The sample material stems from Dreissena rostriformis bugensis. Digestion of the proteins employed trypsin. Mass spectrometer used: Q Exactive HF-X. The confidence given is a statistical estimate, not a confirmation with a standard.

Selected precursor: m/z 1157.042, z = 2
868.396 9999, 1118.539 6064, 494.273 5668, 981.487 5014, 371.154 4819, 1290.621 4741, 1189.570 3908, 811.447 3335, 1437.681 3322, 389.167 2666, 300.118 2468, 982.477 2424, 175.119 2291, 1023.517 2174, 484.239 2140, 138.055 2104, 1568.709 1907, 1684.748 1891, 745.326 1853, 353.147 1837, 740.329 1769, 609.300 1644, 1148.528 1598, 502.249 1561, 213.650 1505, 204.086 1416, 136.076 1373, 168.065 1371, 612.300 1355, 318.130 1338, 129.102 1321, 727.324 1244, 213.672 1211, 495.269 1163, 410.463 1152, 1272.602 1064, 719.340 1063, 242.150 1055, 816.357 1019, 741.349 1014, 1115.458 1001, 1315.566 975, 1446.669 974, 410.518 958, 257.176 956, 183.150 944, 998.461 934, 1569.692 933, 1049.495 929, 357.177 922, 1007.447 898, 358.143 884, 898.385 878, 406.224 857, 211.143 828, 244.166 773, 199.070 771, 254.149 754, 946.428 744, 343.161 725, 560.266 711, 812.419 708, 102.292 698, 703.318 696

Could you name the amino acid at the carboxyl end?
Arginine (R)

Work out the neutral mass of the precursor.
2312.069 Da, the result of (m/z minus 1.00728) times 2.

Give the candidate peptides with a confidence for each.
ESTALQDMFTAHIGAMDTFAR [very likely, 90%]

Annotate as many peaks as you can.
- y1, 175.119
- y4, 494.273
- y5, 609.300
- y6, 740.329
- y8, 868.396
- y9, 981.487
- y10, 1118.539
- y11, 1189.570
- y12, 1290.621
- y13, 1437.681
- y13²⁺, 719.340
- y14, 1568.709
- y18²⁺, 998.461
- b3, 318.130
- b4, 389.167
- b5, 502.249
- b7, 745.326
- y12-H2O, 1272.602
- b2-H2O, 199.070
- b3-H2O, 300.118
- b4-H2O, 371.154
- b5-H2O, 484.239
- b6-H2O, 612.300
- b7-H2O, 727.324
- b12-NH3, 1315.566
- precursor-NH3²⁺, 1148.528
- int LQ, 242.150
- int LQD, 357.177